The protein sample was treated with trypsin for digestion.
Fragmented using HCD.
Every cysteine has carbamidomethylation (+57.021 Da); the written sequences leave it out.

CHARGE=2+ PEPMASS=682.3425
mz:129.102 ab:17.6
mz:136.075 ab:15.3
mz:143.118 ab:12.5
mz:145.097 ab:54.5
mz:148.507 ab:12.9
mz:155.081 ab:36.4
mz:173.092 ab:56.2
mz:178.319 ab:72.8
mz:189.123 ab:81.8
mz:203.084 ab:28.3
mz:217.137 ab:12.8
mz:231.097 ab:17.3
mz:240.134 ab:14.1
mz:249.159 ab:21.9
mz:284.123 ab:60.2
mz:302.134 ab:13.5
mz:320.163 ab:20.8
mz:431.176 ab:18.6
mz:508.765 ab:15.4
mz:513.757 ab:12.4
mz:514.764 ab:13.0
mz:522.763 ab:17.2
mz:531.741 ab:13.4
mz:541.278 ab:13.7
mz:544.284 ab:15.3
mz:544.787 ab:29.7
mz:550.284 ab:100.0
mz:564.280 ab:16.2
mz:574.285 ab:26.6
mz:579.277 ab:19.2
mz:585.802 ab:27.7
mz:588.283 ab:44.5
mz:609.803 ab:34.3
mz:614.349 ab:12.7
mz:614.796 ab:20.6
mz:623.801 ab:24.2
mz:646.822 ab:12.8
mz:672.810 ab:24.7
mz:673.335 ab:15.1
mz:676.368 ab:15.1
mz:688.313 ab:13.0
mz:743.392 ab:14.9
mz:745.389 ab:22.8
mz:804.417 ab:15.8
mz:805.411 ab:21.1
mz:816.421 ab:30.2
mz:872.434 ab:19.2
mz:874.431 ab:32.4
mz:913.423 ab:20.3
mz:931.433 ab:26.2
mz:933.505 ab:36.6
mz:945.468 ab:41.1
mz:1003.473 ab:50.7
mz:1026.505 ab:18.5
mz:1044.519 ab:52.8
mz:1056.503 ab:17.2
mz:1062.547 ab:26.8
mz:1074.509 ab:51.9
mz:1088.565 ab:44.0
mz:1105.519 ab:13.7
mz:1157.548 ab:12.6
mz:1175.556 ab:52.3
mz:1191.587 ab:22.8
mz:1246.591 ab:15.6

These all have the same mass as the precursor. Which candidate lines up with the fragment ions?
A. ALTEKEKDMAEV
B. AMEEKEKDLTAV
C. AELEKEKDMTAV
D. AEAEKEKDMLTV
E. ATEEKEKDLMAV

The peptide is ATEEKEKDLMAV (E). Per candidate, the matched b and y ions number 3 for A, 8 for B, 7 for C, 3 for D and 19 for E.

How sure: 99%
Fragment matches: 189.123 [y2 +AV] | 320.163 [y3 +M] | 676.368 [y6 +KDL] | 805.411 [y7 +E] | 933.505 [y8 +K] | 1062.547 [y9 +E] | 1191.587 [y10 +E] | 646.822 [y11++ +T] | 173.092 [b2 +AT] | 302.134 [b3 +E] | 431.176 [b4 +E] | 688.313 [b6 +KE] | 931.433 [b8 +KD] | 1044.519 [b9 +L] | 522.763 [b9++] | 1175.556 [b10 +M] | 588.283 [b10++] | 1246.591 [b11 +A] | 623.801 [b11++] | 155.081 [b2-H2O] | 284.123 [b3-H2O] | 913.423 [b8-H2O] | 1026.505 [b9-H2O] | 513.757 [b9-H2O++] | 1157.548 [b10-H2O] | 579.277 [b10-H2O++] | 614.796 [b11-H2O++] | 145.097 [a2] | 673.335 [precursor-H2O++] | 203.084 [int MA] | 231.097 [int TE]